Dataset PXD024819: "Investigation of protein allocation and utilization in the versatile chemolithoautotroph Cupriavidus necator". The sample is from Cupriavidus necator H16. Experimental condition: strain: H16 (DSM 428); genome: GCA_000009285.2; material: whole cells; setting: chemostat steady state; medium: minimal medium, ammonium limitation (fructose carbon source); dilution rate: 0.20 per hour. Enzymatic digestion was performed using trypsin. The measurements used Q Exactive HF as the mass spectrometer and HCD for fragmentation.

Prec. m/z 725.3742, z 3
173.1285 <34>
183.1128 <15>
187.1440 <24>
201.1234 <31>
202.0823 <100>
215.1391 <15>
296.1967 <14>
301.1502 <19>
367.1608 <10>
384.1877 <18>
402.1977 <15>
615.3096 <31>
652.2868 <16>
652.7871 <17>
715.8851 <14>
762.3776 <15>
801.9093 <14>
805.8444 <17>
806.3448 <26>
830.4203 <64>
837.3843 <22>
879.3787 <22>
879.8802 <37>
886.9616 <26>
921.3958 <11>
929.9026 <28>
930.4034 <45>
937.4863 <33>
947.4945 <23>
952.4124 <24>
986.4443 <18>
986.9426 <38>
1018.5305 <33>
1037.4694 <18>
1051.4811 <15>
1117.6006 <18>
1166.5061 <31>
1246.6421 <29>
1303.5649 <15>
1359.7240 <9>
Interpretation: SNVTLGGN(deam)AIEVAGKFPQAGDK [very likely, 95%]
Modified residues: deamidation on N8 | Chemical formula: C94H152N26O33 | Intensity explained: 58% | Bond coverage: 13 of 21 | Organism: Cupriavidus necator | Neutral mass: 2173.101 Da
Peak annotations:
b2: 202.0823
y17 2+: 830.4203
internal-VT-CO: 173.1285
y10: 1018.5305
y19 2+: 937.4863
y6: 615.3096
internal-VT: 201.1234
y12: 1246.6421
y18 2+: 886.9616
internal-TL-CO: 187.1440
y9: 947.4945
b3: 301.1502
y11: 1117.6006
b4-H2O: 384.1877
internal-VT-H2O: 183.1128
internal-TL: 215.1391
y7: 762.3776
b4: 402.1977
y14 2+: 715.8851
y16 2+: 801.9093
y13: 1359.7240